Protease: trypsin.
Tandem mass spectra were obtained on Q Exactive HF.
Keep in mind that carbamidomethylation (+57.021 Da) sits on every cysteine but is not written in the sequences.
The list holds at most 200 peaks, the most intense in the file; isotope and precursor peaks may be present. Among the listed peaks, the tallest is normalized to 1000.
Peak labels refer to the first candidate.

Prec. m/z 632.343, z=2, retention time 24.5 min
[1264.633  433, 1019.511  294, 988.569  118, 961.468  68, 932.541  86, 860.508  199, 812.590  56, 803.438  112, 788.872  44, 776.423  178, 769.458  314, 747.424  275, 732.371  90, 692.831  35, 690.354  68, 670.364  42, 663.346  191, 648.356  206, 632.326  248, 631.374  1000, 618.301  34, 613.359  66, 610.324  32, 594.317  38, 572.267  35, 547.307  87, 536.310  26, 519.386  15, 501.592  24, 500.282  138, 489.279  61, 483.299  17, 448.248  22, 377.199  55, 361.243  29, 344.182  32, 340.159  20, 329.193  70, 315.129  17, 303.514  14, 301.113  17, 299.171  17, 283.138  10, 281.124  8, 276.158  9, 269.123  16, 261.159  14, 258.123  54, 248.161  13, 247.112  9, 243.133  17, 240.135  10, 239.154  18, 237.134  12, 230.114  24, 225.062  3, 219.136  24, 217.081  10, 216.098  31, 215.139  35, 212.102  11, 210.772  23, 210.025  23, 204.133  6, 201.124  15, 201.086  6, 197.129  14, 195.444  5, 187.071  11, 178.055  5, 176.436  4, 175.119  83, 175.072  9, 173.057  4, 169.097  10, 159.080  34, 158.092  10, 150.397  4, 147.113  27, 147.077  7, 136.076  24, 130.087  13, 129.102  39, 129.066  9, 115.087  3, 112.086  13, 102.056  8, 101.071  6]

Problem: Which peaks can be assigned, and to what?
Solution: 102.06 is Imm-E | 129.10 is y1-H2O | 130.09 is y1-NH3 | 147.08 is a2 | 147.11 is y1 | 175.07 is b2 | 212.10 is int(TGA-H2O) | 230.11 is int(TGA) | 276.16 is y2 | 315.13 is b4-H2O | 344.18 is int(LTE) | 377.20 is y3 | 536.31 is y11-H2O(2+) | 547.31 is y5 | 648.36 is y6 | 747.42 is y7 | 860.51 is y8 | 988.57 is y10

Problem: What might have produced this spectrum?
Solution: SSTGALVTGLTEK
P(correct): 99%

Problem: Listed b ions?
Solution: b2.

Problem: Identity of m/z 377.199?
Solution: The peak at m/z 377.199 comes from y3, that is, the last 3 residues (TEK), charge 1+.